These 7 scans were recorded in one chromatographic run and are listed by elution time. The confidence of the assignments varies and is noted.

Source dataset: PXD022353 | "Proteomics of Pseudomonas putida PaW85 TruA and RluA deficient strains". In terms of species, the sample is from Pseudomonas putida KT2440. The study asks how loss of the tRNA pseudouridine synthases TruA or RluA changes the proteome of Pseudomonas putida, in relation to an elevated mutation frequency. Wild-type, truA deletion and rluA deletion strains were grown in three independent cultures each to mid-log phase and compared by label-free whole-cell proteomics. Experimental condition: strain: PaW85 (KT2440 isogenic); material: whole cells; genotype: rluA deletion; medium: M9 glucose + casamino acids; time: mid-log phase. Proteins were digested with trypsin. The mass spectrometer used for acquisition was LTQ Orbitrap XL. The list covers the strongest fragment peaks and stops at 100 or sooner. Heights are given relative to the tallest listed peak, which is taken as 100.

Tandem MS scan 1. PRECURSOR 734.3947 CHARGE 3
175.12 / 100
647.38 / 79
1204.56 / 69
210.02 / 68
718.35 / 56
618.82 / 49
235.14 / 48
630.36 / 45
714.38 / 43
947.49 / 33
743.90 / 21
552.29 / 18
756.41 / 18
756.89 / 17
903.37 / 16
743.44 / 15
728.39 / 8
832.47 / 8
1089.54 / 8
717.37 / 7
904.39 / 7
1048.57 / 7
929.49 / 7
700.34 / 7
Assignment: LDLTRDPLGSGKDGQPVYLR at M+1
Est. probability: 0.90
Fragment assignments:
- y1, 175.12
- y5, 647.38
- b12-NH3++, 618.82
- y5-NH3, 630.36
- b6, 714.38
- y8, 947.49
- y14++, 743.90
- y7, 832.47
- y8-H2O, 929.49

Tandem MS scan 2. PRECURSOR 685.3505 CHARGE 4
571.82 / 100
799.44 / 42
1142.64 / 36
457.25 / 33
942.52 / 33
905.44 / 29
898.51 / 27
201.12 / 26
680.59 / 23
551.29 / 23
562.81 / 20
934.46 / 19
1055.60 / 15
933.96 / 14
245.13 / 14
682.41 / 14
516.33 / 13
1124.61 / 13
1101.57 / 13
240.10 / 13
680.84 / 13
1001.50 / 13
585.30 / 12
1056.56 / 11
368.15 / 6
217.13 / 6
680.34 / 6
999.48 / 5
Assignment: EPSALKRC(cam)LGVVPQEFNFNQFEK at M+1
Est. probability: 0.40
Fragment assignments:
- p-H2O++++, 680.59
- y4, 551.29
- p-NH3++++, 680.84

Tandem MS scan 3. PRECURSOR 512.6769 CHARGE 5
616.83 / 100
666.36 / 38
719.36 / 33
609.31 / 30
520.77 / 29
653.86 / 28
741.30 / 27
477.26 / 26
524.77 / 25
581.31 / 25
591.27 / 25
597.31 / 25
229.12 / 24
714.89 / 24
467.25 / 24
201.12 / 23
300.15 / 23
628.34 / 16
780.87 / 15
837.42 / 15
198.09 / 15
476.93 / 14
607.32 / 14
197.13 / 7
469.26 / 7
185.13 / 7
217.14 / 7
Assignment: QIHFFGLGASAPVALDAQHKFFR at M+2
Est. probability: 0.90
Fragment assignments:
- y10++, 616.83
- y11++, 666.36
- b10-H2O++, 520.77
- b9-H2O++, 477.26
- y8++, 524.77
- y9++, 581.31
- int. LD, 229.12
- y12++, 714.89
- y7++, 467.25
- int. LD-CO, 201.12
- int. ALD, 300.15
- y12+++, 476.93
- int. PV, 197.13
- y3, 469.26
- int. AL, 185.13

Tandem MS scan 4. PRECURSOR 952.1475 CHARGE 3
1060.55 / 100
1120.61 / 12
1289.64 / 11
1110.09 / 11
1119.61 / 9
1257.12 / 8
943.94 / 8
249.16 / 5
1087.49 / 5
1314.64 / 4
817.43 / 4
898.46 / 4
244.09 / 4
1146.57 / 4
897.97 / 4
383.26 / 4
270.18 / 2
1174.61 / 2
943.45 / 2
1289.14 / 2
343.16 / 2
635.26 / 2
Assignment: YLDDGAVPIDNNQVENQIRPWALGR at M+1
Est. probability: 0.60
Fragment assignments:
- y18++, 1060.55
- y23++ iso1, 1289.64
- y19++, 1110.09
- a2, 249.16
- int. EN, 244.09
- y15++, 897.97
- y23++, 1289.14
- int. IDN, 343.16
- b6, 635.26

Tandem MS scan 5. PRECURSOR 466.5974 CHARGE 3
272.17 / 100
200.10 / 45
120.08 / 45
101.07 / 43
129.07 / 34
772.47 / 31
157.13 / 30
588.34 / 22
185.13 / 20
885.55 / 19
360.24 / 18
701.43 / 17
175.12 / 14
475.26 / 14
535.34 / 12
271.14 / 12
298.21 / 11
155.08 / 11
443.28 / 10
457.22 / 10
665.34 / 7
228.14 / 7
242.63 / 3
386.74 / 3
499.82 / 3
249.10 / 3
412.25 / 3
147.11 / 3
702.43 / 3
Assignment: AILNILEFPDPR
Est. probability: 0.75
Fragment assignments:
- y2, 272.17
- immonium F, 120.08
- a2, 157.13
- b2, 185.13
- y1, 175.12
- b3, 298.21
- int. LN, 228.14
- y4++, 242.63
- b4, 412.25

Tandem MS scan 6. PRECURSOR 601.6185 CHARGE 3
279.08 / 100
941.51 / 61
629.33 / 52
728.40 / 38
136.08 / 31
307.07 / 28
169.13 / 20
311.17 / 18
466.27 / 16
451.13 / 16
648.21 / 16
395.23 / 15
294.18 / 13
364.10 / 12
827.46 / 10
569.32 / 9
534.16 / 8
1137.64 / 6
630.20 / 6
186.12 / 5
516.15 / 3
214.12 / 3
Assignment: C(pyrocam)YGSTNPVNVVYATFK
Est. probability: 0.75
Fragment assignments:
- a2, 279.08
- y8, 941.51
- y5, 629.33
- y6, 728.40
- immonium Y, 136.08
- b2, 307.07
- int. NPV, 311.17
- y4, 466.27
- b4, 451.13
- b6-H2O, 648.21
- y3, 395.23
- y2, 294.18
- b3, 364.10
- y7, 827.46
- y10++, 569.32
- b5-H2O, 534.16
- y10, 1137.64
- int. VN-CO, 186.12
- int. VN, 214.12

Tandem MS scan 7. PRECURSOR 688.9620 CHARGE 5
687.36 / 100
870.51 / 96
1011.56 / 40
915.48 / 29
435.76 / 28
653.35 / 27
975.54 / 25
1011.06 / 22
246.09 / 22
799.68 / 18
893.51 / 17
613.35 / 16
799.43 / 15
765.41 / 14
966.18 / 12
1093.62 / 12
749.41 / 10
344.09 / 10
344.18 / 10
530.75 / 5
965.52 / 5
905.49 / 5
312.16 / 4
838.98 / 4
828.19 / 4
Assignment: MNAEVGGHLMAGHIATTAEIVELSIKETGAFIK at M+2
Est. probability: 0.90
Fragment assignments:
- y19++ iso1, 1011.56
- y18++, 975.54
- y19++, 1011.06
- b2, 246.09
- y8, 893.51
- y7, 765.41
- y10, 1093.62
- y28+++, 965.52